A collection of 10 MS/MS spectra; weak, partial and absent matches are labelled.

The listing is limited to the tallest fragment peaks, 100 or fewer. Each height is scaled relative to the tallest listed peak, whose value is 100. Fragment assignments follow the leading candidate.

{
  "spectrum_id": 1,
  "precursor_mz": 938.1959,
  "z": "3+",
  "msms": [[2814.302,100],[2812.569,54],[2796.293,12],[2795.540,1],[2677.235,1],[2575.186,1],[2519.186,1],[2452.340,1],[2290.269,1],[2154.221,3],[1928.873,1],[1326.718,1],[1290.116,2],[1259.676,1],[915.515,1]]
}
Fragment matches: y9 at 915.515, y13 at 1326.718, y23 at 2290.269, b12 at 1259.676, prec at 2812.569
Peptide: VFIYHGSSLGVVVKPSQVLEGEAVGIK, low

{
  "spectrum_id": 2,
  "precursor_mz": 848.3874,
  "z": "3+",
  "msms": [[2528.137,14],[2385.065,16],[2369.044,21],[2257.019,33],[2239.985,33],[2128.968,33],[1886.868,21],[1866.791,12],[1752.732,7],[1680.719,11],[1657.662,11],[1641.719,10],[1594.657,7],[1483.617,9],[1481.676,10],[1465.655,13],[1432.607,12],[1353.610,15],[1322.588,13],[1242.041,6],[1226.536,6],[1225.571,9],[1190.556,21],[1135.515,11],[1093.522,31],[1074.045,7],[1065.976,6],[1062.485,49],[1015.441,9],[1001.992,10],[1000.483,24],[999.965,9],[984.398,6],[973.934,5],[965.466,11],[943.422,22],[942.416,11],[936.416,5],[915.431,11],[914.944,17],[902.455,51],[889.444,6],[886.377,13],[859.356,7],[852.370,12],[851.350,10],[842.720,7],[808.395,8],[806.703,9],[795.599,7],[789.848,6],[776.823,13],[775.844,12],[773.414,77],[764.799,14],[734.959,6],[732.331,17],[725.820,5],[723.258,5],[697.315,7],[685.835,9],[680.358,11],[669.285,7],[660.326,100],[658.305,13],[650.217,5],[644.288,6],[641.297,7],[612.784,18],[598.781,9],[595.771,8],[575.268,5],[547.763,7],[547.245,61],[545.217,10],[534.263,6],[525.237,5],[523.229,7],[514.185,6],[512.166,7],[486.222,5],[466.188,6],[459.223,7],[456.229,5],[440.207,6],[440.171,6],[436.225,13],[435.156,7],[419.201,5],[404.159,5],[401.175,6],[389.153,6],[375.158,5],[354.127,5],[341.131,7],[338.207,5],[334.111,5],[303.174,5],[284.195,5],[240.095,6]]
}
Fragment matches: y2 at 303.174, y4 at 547.245, y5 at 660.326, y6 at 773.414, y7 at 902.455, y8 at 1062.485, y9 at 1190.556, y9(2+) at 595.771, y11(2+) at 725.820, y12(2+) at 789.848, y15(2+) at 943.422, y16(2+) at 999.965, y18 at 2257.019, y19 at 2385.065, b5 at 545.217, b6 at 658.305, b8 at 852.370, b9 at 965.466, b10 at 1093.522, b11(2+) at 612.784, b12 at 1353.610, b13 at 1481.676, b14 at 1641.719, b16(2+) at 942.416, b20 at 2369.044, y3-NH3 at 401.175, y8-NH3(2+) at 523.229, y11-H2O at 1432.607, y18-NH3 at 2239.985, b7-H2O at 697.315, b13-H2O(2+) at 732.331, b15-H2O at 1752.732, b16-NH3 at 1866.791, prec-NH3(3+) at 842.720, int. GHLQ at 436.225, int. LEDQ at 486.222
Peptide: ASQEEIGHLQMEQC(+57.02)ELLEDQR, very high

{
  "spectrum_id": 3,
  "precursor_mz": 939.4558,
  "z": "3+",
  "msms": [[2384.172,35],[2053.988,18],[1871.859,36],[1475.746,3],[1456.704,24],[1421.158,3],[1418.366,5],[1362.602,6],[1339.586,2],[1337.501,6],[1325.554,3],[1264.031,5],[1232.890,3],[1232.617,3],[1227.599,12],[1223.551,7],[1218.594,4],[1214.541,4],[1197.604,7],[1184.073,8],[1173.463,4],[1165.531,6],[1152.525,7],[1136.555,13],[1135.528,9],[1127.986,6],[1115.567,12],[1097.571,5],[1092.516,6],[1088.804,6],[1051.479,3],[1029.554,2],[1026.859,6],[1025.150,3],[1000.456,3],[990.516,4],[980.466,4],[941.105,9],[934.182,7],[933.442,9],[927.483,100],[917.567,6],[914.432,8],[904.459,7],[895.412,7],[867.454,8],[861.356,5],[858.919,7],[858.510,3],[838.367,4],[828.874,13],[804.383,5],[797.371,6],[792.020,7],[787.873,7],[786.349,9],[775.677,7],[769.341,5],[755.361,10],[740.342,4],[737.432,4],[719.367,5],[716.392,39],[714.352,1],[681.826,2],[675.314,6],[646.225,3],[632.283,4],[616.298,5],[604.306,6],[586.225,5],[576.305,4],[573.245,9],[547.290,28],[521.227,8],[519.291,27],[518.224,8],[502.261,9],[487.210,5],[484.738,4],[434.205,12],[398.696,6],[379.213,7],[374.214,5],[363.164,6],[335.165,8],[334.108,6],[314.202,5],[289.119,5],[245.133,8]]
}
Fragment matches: y6 at 716.392, y8 at 927.483, y10 at 1115.567, y18 at 2053.988, y20(2+) at 1135.528, y22(2+) at 1227.599, b4 at 363.164, b5 at 434.205, b6 at 547.290, b23(2+) at 1214.541, y10-H2O at 1097.571, y13-H2O at 1456.704, y22-H2O(2+) at 1218.594, b7-H2O at 616.298, b14-H2O(2+) at 719.367, b18-H2O at 1871.859, a6 at 519.291, prec-H2O(3+) at 933.442, int. LM at 245.133, int. MDS at 334.108
Peptide: AGAYALSELNNHTLMDSTPNPTETLR, high

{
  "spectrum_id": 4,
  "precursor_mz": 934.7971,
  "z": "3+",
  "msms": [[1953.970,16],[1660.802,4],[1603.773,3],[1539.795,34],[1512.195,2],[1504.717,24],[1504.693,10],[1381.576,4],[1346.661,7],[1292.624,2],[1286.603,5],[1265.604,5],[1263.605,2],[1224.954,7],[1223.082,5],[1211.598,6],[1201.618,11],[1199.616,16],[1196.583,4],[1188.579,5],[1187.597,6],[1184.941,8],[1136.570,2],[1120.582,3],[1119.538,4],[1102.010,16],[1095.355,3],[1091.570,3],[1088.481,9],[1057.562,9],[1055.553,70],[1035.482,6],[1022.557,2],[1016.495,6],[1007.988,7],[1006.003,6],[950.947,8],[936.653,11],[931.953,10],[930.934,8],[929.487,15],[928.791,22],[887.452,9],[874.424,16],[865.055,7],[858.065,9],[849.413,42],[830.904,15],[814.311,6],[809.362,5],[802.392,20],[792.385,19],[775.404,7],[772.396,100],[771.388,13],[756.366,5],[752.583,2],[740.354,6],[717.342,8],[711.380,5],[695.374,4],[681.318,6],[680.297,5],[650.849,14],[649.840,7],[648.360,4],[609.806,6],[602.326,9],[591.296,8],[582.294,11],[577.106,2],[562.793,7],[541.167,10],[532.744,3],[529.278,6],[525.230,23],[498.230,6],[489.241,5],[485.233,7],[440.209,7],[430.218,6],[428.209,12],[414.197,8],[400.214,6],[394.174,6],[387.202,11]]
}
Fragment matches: y11 at 1199.616, b10(2+) at 609.806, b11 at 1346.661, b13 at 1603.773, b13(2+) at 802.392, b14 at 1660.802, b14(2+) at 830.904, y10-H2O(2+) at 562.793, y11-H2O(2+) at 591.296, b18-H2O(2+) at 1007.988, prec-H2O(3+) at 928.791
Peptide: VSLVTHQRC(+57.02)HQQEGPSTSPQIQER, low; alternatively VSLVTHQRC(+57.02)HQQEGSPTSPQIQER, very low

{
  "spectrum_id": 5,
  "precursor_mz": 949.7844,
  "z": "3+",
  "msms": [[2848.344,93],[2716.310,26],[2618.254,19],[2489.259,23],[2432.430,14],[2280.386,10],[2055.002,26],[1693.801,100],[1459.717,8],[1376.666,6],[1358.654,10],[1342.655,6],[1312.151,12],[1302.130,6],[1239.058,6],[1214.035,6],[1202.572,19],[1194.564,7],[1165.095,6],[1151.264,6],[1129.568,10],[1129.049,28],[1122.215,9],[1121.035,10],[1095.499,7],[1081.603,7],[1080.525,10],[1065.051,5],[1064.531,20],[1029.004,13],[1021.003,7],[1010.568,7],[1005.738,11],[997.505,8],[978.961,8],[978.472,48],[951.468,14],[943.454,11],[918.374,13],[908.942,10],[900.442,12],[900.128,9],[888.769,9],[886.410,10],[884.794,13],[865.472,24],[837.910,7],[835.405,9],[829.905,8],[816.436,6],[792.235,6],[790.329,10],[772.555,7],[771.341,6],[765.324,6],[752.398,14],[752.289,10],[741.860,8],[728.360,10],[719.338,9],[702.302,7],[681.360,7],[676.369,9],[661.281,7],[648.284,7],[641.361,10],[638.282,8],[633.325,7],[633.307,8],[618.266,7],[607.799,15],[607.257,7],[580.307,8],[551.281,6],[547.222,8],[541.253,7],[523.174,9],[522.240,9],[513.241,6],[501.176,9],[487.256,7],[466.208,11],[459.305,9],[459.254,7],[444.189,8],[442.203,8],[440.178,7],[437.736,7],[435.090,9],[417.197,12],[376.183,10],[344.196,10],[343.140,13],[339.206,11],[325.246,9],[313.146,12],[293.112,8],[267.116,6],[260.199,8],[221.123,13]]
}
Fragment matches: y9 at 997.505, y15(2+) at 886.410, y17(2+) at 978.472, y18 at 2055.002, y20(2+) at 1129.049, y21(2+) at 1202.572, y24 at 2716.310, y24(2+) at 1358.654, b3 at 343.140, b4 at 444.189
Peptide: MPNTFMAVAIDLC(+57.02)DRDSPFGSIHPR, high

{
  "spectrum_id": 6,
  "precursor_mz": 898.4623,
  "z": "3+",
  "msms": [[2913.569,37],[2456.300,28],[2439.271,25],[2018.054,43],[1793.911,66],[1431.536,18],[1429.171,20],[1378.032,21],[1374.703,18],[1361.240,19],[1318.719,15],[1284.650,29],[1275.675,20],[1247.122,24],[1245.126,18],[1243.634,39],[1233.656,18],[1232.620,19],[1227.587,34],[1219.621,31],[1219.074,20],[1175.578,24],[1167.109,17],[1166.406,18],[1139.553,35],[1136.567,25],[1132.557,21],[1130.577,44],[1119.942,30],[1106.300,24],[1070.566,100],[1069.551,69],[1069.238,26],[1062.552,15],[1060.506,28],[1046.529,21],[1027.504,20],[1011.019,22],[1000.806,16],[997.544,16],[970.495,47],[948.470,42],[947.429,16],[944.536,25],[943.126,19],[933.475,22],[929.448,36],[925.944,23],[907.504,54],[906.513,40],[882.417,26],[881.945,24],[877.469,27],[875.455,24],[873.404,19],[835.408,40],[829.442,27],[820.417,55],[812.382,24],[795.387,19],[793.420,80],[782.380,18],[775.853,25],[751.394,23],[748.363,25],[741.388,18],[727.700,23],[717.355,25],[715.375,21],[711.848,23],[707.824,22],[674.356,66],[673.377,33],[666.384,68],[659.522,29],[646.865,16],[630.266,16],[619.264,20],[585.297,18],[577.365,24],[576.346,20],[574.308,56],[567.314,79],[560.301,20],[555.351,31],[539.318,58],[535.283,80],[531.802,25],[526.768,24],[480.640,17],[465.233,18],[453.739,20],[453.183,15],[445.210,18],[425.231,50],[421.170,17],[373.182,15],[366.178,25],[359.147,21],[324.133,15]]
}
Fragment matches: y4 at 574.308, y5 at 673.377, y6 at 820.417, y7 at 948.470, y10 at 1219.621, b5 at 567.314, b7 at 793.420, b8 at 906.513, b9 at 1069.551, b9(2+) at 535.283, b10 at 1232.620, b17(2+) at 1011.019, b9-NH3(2+) at 526.768
Peptide: RAEPLPEIYYIEGTLQM(+15.99)VWVNR, high

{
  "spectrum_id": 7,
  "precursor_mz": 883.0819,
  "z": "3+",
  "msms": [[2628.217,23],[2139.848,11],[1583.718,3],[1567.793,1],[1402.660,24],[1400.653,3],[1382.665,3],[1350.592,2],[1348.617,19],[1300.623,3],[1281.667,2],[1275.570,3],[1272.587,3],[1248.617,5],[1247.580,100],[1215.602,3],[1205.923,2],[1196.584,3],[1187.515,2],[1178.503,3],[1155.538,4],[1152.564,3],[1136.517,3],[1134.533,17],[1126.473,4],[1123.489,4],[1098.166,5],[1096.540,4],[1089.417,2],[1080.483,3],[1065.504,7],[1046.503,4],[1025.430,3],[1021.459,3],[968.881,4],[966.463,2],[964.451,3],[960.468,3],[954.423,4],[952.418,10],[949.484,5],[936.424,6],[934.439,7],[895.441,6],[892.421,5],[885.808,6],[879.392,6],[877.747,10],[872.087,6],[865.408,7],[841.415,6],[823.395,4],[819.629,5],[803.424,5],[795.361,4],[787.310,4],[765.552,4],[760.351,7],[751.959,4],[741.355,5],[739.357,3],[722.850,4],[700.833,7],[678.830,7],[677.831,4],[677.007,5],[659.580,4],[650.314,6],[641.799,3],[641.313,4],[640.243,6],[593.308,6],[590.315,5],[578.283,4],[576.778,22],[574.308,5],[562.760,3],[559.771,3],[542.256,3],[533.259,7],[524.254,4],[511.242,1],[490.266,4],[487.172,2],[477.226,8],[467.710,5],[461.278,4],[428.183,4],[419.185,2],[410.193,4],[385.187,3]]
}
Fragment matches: y5 at 461.278, y6 at 590.315, y10 at 964.451, y13 at 1247.580, y14 at 1348.617, b7 at 865.408, b8 at 952.418, b9 at 1065.504, b9(2+) at 533.259, b10 at 1152.564, b10(2+) at 576.778, b11(2+) at 650.314, b12 at 1400.653, b12(2+) at 700.833, y15-H2O(2+) at 739.357, y23-H2O(2+) at 1155.538, b8-H2O(2+) at 467.710, b9-H2O(2+) at 524.254, b10-H2O at 1134.533, b11-H2O(2+) at 641.313, b11-NH3(2+) at 641.799, b12-H2O at 1382.665
Peptide: RYC(+57.02)INSASLSFTPADSSEAEGSGIK, high

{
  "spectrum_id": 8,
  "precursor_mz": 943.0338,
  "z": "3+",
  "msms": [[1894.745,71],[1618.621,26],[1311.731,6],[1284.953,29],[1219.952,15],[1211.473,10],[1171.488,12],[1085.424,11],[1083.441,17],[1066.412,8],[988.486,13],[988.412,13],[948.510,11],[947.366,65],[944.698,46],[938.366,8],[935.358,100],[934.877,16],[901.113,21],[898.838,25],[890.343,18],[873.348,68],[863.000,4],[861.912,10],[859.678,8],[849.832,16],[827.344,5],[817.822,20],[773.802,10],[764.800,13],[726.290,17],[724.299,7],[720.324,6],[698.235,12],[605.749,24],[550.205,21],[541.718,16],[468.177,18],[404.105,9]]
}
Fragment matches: y6 at 724.299, y9(2+) at 541.718, y10(2+) at 605.749, y14(2+) at 849.832, b4 at 550.205, b7 at 935.358, b7(2+) at 468.177, b12(2+) at 773.802, b14(2+) at 873.348, y16-NH3(2+) at 938.366, b12-H2O(2+) at 764.800
Peptide: KC(+57.02)TC(+57.02)C(+57.02)PQPPPC(+57.02)C(+57.02)AQPTC(+57.02)C(+57.02)SSENK, high

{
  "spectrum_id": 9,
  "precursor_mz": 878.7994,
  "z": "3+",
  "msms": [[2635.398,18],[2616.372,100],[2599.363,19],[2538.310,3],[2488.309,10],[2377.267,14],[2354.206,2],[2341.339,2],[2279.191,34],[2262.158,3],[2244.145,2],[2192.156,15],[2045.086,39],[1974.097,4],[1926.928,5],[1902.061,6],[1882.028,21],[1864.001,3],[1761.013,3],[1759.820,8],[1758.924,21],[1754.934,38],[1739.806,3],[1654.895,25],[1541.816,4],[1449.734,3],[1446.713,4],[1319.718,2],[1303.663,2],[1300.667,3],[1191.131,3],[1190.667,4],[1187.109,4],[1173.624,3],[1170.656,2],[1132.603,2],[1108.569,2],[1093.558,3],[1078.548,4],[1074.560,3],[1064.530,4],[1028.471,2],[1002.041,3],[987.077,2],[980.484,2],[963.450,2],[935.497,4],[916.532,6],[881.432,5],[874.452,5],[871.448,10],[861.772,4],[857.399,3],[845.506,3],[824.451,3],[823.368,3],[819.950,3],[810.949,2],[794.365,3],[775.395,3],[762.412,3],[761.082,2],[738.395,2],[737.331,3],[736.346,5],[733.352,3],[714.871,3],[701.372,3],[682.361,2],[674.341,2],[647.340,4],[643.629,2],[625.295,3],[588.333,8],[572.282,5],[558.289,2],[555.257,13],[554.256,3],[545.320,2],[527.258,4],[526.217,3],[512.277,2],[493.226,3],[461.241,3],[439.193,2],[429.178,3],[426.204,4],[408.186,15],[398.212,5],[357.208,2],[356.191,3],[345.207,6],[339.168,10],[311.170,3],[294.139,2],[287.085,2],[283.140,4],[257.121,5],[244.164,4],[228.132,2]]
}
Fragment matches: y2 at 244.164, y3 at 345.207, y5 at 588.333, y8 at 871.448, y12 at 1300.667, y13(2+) at 714.871, y14 at 1541.816, y15 at 1654.895, y17 at 1882.028, y18 at 2045.086, y19 at 2192.156, y20 at 2279.191, b2 at 257.121, b3 at 356.191, b8 at 980.484, b9 at 1093.558, y14-H2O(2+) at 762.412, y17-H2O at 1864.001, y20-NH3 at 2262.158, b3-NH3 at 339.168, b4-NH3 at 426.204, b5-H2O at 572.282, b8-NH3 at 963.450, b12-NH3 at 1446.713, b21-H2O(2+) at 1187.109, int. FYQ at 439.193
Peptide: QQVSFYQVLLQEATKPADKDTPK, very high

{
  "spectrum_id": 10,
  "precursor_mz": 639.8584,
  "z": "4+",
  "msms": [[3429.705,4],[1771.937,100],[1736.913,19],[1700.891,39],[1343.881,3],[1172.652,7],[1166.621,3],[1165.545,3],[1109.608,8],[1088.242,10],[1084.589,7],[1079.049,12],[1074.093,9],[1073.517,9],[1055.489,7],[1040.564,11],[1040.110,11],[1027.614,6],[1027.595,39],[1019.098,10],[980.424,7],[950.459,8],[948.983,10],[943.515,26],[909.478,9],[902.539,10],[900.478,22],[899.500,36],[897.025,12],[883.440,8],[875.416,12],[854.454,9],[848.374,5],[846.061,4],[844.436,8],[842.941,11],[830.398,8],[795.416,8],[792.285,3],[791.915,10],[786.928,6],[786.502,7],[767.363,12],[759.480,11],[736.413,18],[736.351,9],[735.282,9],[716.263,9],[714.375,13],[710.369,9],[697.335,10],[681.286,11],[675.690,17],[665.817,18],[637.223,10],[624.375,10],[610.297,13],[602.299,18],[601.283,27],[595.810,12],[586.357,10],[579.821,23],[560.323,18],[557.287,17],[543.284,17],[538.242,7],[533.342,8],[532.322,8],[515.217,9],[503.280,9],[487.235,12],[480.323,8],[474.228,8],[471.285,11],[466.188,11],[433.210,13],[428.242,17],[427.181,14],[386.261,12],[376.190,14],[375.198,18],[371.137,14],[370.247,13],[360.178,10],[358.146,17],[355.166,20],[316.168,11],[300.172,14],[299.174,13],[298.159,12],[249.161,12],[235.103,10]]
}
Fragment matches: y3 at 375.198, y5 at 601.283, y6 at 714.375, y8 at 899.500, y9 at 1027.595, y10(2+) at 579.821, y13(2+) at 736.413, y14(2+) at 786.928, y15 at 1700.891, y16 at 1771.937, int. LAN at 299.174, int. ALM at 316.168, int. PEEA at 427.181
Peptide: ILLANFLAQTEALMKGKLPEEAR, high

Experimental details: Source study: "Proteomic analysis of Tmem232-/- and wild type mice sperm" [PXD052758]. Organism: Mus musculus. Digestion was done with trypsin. Mass spectrometer used: timsTOF Pro. Where isotope peaks gave a fragment's charge, it was converted to its singly charged m/z.